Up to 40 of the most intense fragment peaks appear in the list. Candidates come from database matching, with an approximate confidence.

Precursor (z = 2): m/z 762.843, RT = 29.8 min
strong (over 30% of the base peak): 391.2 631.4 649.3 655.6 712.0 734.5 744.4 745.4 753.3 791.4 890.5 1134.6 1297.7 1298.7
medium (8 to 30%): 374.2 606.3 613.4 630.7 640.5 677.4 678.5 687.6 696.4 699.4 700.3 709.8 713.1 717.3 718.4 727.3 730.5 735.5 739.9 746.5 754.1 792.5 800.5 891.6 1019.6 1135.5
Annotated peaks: y7 791.4; y10 1134.6; y11++ 649.3; y11 1297.7; y11 isotope 1298.7; b6 734.5; y8 890.5; b3 391.2; y10 isotope 1135.5; y7 isotope 792.5; y5 606.3; b6-NH3 717.3; y6 677.4; b6 isotope 735.5; y8 isotope 891.6; y9 1019.6; b3-NH3 374.2; y11-H2O++ 640.5
Hits:
* NLYDEVNADE(+57.02)SAK [0.35]
* NLYDEVNAD(+57.02)ESAK [0.35]
These differ only in where the modification sits.
Measured neutral mass: 1523.671 Da

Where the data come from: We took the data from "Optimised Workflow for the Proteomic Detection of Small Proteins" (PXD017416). The sample comes from Bacillus subtilis subsp. subtilis str. 168. Conditions of this sample: strain: 168 trp+; material: cells (intracellular proteins); extract: Lys-C digest; method: LTQ Orbitrap Elite, CID. MS/MS fragmentation: CID. The fragment scans are low resolution (about ±0.5 m/z).